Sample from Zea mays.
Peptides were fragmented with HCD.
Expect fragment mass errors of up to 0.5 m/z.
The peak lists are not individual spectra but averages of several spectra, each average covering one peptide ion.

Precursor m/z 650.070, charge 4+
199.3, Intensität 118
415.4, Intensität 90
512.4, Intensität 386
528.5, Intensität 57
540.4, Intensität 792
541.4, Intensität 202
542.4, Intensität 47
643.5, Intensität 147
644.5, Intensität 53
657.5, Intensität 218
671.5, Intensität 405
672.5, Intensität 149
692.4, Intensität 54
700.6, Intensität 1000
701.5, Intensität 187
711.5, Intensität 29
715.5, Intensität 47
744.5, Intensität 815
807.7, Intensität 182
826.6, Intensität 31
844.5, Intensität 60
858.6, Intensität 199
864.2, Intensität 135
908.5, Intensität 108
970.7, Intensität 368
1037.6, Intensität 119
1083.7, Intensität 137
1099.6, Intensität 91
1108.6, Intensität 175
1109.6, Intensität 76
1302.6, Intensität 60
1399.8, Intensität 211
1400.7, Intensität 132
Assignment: RGINVMAEIDVPGHAESWGNGYPK 90%
Modified residues: none | Elemental formula: C114H173N33O35S | Share of listed intensity explained: 61% | Bonds covered: 10 of 23 | Residues whose order the peaks leave open: R1-V5, A7-E8, G13-H14, S17-K24
Annotation: 512.4 a5 | 540.4 b5 | 541.4 b5 13C | 671.5 b6 | 672.5 b6 13C | 700.6 y13(2+) | 807.7 y15(2+) | 864.2 y16(2+) | 908.5 y8 | 1037.6 y9 | 1099.6 b10 | 1108.6 y10 | 1109.6 y10 13C | 1302.6 y12 | 1399.8 y13 | 1400.7 y13 13C